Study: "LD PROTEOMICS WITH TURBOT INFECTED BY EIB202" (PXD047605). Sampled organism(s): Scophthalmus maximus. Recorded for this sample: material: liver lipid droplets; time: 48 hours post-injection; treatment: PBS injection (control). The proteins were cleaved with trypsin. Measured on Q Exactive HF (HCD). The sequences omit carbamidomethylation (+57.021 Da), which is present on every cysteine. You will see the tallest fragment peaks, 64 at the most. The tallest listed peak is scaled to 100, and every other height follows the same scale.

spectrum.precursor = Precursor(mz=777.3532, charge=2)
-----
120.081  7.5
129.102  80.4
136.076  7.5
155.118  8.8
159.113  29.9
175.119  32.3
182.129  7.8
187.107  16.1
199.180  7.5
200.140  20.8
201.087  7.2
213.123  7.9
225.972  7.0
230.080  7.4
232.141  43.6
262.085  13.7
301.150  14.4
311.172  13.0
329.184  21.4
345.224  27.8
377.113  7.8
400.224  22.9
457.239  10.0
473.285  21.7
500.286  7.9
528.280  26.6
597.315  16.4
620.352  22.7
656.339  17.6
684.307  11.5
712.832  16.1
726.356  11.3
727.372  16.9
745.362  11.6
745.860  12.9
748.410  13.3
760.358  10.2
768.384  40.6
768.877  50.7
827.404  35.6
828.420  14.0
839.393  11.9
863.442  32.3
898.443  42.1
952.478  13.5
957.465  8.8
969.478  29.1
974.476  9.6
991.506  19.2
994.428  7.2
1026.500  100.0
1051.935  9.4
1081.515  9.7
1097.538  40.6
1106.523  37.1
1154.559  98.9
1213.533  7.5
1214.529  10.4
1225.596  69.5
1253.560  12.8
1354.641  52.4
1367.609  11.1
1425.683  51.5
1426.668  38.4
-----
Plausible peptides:
1. SVNM[Oxidation]DQDQFQLGR, secure
PTMs: oxidation on M4; Matched intensity: 25%; Bonds covered: 11 of 12; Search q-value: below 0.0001
Ion assignments:
| m/z | ion |
|---|---|
| 120.08 | F immonium |
| 159.11 | a2 |
| 175.12 | y1 |
| 187.11 | b2 |
| 232.14 | y2 |
| 301.15 | b3 |
| 345.22 | y3 |
| 377.11 | int(NM[Oxidation]D) |
| 473.29 | y4 |
| 620.35 | y5 |
| 684.31 | y11²⁺ |
| 748.41 | y6 |
| 863.44 | y7 |
| 974.48 | y8-NH3 |
| 991.51 | y8 |
| 1106.52 | y9 |
| 1253.56 | y10 |
| 1367.61 | y11 |
Probably mixed in: KAEAGAGAATEFQFR (2+, m/z 777.39): b2 200.14, b3 329.18, b5 457.24, b6 528.28, y4 597.32, b8 656.34, y5 726.36, b9 727.37, y6 827.40, b10 828.42, y7 898.44, b11 957.47, y8 969.48, y9 1026.50, y10 1097.54, y11 1154.56, y12 1225.60, y13 1354.64, y14 1425.68